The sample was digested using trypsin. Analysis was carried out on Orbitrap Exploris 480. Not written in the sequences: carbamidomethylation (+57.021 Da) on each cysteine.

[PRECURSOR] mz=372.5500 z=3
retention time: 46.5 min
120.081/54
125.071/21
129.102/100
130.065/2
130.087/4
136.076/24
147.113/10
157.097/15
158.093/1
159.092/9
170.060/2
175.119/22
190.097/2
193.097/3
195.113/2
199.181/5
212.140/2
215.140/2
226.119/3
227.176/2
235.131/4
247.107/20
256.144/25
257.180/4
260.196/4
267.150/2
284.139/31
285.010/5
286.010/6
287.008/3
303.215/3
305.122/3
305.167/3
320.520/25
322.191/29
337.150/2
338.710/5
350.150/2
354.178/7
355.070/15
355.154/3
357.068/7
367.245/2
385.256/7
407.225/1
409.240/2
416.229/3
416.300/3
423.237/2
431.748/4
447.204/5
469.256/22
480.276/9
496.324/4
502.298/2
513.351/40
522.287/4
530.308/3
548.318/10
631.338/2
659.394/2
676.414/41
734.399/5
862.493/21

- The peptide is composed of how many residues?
  The peptide has 9 residues.

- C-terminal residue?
  K = lysine.

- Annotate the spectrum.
  147.113  y1
303.215  y2
416.300  y3
513.351  y4
257.180  y4^2+
676.414  y5
338.710  y5^2+
862.493  y6
431.748  y6^2+
480.276  y7^2+
320.520  y7^3+
157.097  b2
130.087  y1-NH3
496.324  y4-NH3
659.394  y5-NH3
423.237  y6-NH3^2+
129.102  a2
256.144  internal PW-CO
284.139  internal PW
350.150  internal WY
367.245  internal PLR
447.204  internal PWY
530.308  internal YPLR
136.076  imm(Y)
159.092  imm(W)

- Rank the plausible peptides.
  GVPWYPLRK
Match probability: 99%